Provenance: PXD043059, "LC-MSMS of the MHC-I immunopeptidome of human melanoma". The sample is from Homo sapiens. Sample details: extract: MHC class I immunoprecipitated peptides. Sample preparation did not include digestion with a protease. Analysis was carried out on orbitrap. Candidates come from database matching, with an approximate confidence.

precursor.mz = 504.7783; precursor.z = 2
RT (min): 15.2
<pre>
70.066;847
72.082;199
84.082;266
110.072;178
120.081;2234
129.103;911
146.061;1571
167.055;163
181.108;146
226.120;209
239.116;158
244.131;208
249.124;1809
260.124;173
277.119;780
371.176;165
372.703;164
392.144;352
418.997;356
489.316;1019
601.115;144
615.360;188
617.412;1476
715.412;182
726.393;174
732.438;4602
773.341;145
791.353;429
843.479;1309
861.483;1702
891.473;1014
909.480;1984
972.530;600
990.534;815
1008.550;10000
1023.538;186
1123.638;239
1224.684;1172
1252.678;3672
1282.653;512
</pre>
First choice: FEDKSRKV (very strong)
Chemical formula: C44H73N13O14
Calculated mass: 1007.5400 Da
Precursor error: +2.0 ppm
Bonds covered: 5 of 7
Species: Homo sapiens
Identified fragments:
1008.550  prec
732.438  y6
120.081  imm(F)
249.124  a2
861.483  y7
617.412  y5
843.479  y7-H2O
489.316  y4
891.473  b7
277.119  b2
392.144  b3
84.082  imm(K-NH3)
72.082  imm(V)
715.412  y6-NH3